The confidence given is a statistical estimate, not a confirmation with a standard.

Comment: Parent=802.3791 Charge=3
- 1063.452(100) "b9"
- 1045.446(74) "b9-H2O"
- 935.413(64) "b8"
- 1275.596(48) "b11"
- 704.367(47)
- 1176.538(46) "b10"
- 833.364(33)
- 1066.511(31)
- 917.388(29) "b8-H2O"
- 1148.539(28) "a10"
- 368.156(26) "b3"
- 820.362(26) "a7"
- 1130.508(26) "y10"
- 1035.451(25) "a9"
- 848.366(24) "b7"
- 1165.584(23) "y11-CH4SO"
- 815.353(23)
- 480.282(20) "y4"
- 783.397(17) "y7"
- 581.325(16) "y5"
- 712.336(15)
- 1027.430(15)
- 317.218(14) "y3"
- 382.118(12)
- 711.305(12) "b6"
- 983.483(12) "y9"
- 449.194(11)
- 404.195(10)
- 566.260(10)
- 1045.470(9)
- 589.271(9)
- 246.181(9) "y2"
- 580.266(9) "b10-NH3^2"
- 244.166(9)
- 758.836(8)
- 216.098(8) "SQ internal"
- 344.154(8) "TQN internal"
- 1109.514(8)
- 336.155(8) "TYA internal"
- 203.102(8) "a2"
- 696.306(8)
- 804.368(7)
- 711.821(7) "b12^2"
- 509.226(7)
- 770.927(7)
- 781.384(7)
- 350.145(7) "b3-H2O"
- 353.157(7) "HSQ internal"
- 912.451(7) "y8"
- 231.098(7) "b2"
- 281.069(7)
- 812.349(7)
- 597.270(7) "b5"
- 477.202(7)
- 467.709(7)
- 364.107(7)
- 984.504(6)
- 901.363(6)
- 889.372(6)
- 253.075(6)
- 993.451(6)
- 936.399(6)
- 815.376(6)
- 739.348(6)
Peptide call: TEHTQNHSQIVM(+15.99)AEAMTYAVK (near certain, 99%)
Elemental formula: C101H161N29O35S2
Calculated monoisotopic mass: 2404.1151 Da
Precursor mass error: +0.1 ppm
Share of listed intensity explained: 66%
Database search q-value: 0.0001
Source protein: Cytosol aminopeptidase (g.23098, A0A1B6G7K8)
Residues: 346-366
Residues the ladder does not order: T1-E2, T4-Q5, A15-M16, V20-K21

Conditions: Recorded for this sample: organism: Cuerna striata; material: spermatostyles (pooled from several males); extract: SDS-PAGE gel slice, in-gel tryptic digest; fraction: gel slice 3. enzyme=trypsin. Instrument used: Orbitrap Fusion Lumos.